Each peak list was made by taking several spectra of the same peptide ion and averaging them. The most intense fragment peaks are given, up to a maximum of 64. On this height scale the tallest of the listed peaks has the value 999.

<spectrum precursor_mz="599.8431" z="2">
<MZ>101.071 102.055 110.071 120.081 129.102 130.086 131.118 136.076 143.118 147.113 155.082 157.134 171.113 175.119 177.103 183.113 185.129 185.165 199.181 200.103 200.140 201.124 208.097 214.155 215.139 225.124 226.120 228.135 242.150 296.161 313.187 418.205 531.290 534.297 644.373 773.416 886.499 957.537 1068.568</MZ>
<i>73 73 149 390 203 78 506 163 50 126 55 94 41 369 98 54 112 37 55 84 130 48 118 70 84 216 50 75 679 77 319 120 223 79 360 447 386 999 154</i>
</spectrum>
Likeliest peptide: LQALEIINER (confidence 0.99)
Modified residues: none
Molecular formula: C52H91N15O17
Calculated monoisotopic mass: 1197.6717 Da
Share of listed intensity explained: 69%
Protein: Flagellar motor switch protein FliM (fliM, P06974)
Protein positions: 51-60
Residues the ladder does not order: L1-Q2, N8-E9
Fragment assignments: y1 +R (175.119), y3 +NE (418.205), y4 +I (531.290), y5 +I (644.373), y6 +E (773.416), y7 +L (886.499), y8 +A (957.537), b2 +LQ (242.150), b3 +A (313.187), y9-NH3 (1068.568), y9-H2O^2 (534.297), b2-NH3 (225.124), b3-NH3 (296.161), a2 (214.155), internal-AL-CO (157.134), internal-AL (185.129), internal-QA (200.103), internal-IN-CO (200.140), internal-IN (228.135), immonium Q (101.071), immonium E (102.055)

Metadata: The origin of the sample is Escherichia coli. Precursors were fragmented using HCD.